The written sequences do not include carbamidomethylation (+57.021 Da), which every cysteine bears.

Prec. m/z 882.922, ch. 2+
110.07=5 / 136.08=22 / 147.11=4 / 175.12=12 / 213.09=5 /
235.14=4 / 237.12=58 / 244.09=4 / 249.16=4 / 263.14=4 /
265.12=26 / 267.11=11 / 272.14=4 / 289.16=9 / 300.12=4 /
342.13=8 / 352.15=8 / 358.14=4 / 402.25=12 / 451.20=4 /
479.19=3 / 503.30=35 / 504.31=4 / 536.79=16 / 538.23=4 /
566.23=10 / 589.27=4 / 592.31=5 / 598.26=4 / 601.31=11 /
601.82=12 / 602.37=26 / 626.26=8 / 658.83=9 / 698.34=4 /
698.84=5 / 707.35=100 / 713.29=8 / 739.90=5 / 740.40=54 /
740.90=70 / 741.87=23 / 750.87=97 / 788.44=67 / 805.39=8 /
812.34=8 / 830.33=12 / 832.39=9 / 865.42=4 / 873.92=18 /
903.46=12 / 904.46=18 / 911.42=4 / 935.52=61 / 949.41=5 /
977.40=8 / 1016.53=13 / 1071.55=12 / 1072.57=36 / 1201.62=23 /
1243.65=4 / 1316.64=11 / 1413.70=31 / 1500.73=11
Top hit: TYSPDEHFWVTLNR
Chance of being right: 0.99
Formula: C81H113N21O24; Calculated monoisotopic mass: 1763.8267 Da; Cleavages seen: 13 of 13; Source protein: N-acetyllactosaminide beta-1,6-N-acetylglucosaminyl-transferase (GCNT2, Q8N0V5); Taxon: Homo sapiens
Fragment annotation:
| m/z | ion |
|---|---|
| 175.12 | y1 |
| 289.16 | y2 |
| 402.25 | y3 |
| 503.30 | y4 |
| 602.37 | y5 |
| 788.44 | y6 |
| 935.52 | y7 |
| 1072.57 | y8 |
| 536.79 | y8++ |
| 1201.62 | y9 |
| 601.31 | y9++ |
| 1316.64 | y10 |
| 658.83 | y10++ |
| 1413.70 | y11 |
| 707.35 | y11++ |
| 1500.73 | y12 |
| 750.87 | y12++ |
| 832.39 | y13++ |
| 265.12 | b2 |
| 352.15 | b3 |
| 830.33 | b7 |
| 977.40 | b8 |
| 272.14 | y2-NH3 |
| 592.31 | y9-H2O++ |
| 698.34 | y11-H2O++ |
| 698.84 | y11-NH3++ |
| 741.87 | y12-H2O++ |
| 237.12 | a2 |
| 949.41 | a8 |
| 873.92 | prec-H2O++ |
| 213.09 | PD internal |
| 267.11 | EH internal |
| 300.12 | SPD internal |
| 342.13 | PDE internal |
| 479.19 | PDEH internal |
| 626.26 | PDEHF internal |
| 812.34 | PDEHFW internal |
| 110.07 | immonium H |
| 136.08 | immonium Y |

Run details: Species of origin: Homo sapiens. Acquired with HCD fragmentation.